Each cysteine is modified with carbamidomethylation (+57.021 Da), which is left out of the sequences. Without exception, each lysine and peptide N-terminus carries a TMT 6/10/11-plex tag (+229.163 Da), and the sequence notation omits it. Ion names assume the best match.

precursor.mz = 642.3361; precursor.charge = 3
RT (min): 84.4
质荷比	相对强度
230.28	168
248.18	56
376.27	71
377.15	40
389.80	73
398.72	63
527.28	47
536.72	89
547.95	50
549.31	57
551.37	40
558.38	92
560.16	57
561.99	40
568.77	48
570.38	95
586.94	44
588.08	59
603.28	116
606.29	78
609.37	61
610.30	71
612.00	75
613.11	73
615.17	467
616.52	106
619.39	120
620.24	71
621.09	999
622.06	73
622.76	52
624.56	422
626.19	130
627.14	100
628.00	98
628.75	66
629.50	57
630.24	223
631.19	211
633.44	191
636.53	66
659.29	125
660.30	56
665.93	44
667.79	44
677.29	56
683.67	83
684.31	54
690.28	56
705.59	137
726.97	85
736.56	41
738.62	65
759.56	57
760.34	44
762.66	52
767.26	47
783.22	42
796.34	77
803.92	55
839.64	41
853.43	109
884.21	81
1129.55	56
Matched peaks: 558.38 [y4], 659.29 [y5 +T], 796.34 [y6 +H], 398.72 [y6 2+], 536.72 [y8 2+ +FE], 853.43 [b5], 1129.55 [b7 +FE], 684.31 [b9 2+ +HT], 660.30 [y5 iso1]
Match: IM(+15.99)YTVFEHTFHVR
Estimated probability: 0.90
Other possibilities: none in contention
Formula: C87[13C]4H134N21[15N]O22S
Monoisotopic mass: 1923.9868 Da
Mass error: -0.2 ppm
Explained intensity: 11%
Bond coverage: 4 of 12
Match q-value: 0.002
Protein: Glycine--tRNA ligase (GARS1, P41250)
Position in protein: 584-596
Neutral mass: 1923.986 Da
Residues whose order the peaks leave open: I1-V5, F6-E7, F10-R13

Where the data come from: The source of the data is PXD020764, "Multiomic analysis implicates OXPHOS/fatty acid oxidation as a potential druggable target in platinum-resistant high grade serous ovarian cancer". Taxon: Homo sapiens. Sample details: material: cells; health: high grade serous ovarian cancer; extract: acetyl-lysine peptide enrichment (acetylome); multiplexed conditions: cell line pairs (platinum-sensitive and resistant), carboplatin 8 h, 24 h or vehicle, plus bridge channel. Proteins were proteolysed with trypsin. Note that the data were acquired on Orbitrap Fusion with CID fragmentation. The fragment scans are low resolution (about ±0.5 m/z).